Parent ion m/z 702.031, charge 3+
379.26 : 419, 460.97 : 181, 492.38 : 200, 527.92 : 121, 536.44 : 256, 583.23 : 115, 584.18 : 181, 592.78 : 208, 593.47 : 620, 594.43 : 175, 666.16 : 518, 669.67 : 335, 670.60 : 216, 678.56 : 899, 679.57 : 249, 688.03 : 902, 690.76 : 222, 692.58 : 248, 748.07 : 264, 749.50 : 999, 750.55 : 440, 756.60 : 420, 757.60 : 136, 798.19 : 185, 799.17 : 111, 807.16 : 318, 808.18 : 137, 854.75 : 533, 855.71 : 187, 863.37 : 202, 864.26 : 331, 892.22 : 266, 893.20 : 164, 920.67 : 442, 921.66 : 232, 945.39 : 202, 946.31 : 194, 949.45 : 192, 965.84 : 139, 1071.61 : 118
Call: TIC[Carbamidomethyl]SHVQNMIK[Carbamyl]GVTLGFR
Estimated confidence: high, 90%
Modifications: carbamidomethylation on C3 and carbamylation on K11 | Molecular formula: C90H150N28O26S2 | Calculated monoisotopic mass: 2103.0717 Da | Bonds covered: 10 of 17 | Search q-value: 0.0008 | Neutral mass: 2103.071 Da | Residues the ladder does not order: T1-N8
Peak assignments:
ion	m/z
y(3)	379.26
y(8)^2+	460.97
y(4)	492.38
b(9)^2+	536.44
y(10)^2+	583.23
b(10)^2+	592.78
y(5)	593.47
y(5) isotope	594.43
b(11)-H2O^2+	669.67
b(11)^2+	678.56
y(6)	692.58
y(7)	749.50
y(7) isotope	750.55
b(13)^2+	756.60
b(14)-H2O^2+	798.19
b(14)^2+	807.16
b(15)-H2O^2+	854.75
b(16)^2+	892.22
y(8)	920.67
y(8) isotope	921.66
b(17)^2+	965.84
b(9)	1071.61

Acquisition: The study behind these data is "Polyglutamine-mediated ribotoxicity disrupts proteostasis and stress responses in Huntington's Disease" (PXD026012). The study covers Homo sapiens and Mus musculus. The sample: method: CID, ion trap MS/MS peak list (MaxQuant). The protein sample was treated with trypsin for digestion. Fragment m/z values are accurate only to about 0.5.